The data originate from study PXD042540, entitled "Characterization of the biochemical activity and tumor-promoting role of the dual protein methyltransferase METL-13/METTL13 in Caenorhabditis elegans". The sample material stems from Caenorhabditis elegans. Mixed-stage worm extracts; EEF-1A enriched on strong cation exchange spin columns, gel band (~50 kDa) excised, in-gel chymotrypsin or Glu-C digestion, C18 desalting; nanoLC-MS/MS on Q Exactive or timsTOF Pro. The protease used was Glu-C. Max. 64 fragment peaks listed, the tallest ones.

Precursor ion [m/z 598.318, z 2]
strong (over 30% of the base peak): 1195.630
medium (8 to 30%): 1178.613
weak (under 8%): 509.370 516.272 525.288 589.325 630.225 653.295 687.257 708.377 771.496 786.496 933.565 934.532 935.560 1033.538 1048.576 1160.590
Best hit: (+26.02)-KKLIGGYFDE (less likely, 30%)
Assigned peaks:
687.26: y6
786.50: b7
933.57: b8
1048.58: b9
516.27: b9-NH3^2
589.33: parent-H2O^2
1195.63: parent